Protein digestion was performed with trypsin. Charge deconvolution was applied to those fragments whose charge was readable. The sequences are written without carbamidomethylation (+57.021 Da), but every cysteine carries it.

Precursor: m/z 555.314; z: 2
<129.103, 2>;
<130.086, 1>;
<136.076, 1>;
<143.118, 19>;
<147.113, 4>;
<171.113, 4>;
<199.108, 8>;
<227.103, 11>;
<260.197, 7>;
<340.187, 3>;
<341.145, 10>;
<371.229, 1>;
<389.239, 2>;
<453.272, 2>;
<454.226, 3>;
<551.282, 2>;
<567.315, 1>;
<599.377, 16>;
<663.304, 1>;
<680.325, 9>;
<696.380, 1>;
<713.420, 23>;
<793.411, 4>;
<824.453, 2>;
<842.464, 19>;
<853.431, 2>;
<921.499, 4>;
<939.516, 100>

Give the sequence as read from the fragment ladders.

A precursor at m/z 555.314 with charge 2+ means a neutral mass of 1108.613 Da.

y ions: C-terminus first, starting mass water plus a proton (19.018):
y1 147.113: +128.095 = K
y2 260.197: +113.084 = L/I
y3 389.239: +129.042 = E
y5 599.377: +210.138 = a gap that may be L/I + P (this step gives no order)
y6 713.420: +114.043 = N
y7 842.464: +129.044 = E
y8 939.516: +97.052 = P
Step from the final y ion to the whole peptide (MH+): 170.10 = a gap that may be A + V, or G + L/I (this step gives no order)

Result: [170.10 Da]PEN[210.138 Da]ELK, incomplete where a mass is shown. L stands for leucine or isoleucine, which have the same mass.

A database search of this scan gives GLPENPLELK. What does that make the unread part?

Gap 170.10 -> GL (170.106)
Gap 210.138 -> PL (210.137)
Calculated mass 1108.613 Da; observed 1108.613 Da.

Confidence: near certain, 99%
Ion assignments:
mz,ion
129.103,y1-H2O
130.086,y1-NH3
143.118,a2
147.113,y1
171.113,b2
199.108,internal PE-CO
227.103,internal PE
260.197,y2
340.187,internal LPE
341.145,internal PEN
371.229,y3-H2O
389.239,y3
453.272,internal PLEL
551.282,internal PENPL
599.377,y5
680.325,internal PENPLE
713.420,y6
824.453,y7-H2O
842.464,y7
921.499,y8-H2O
939.516,y8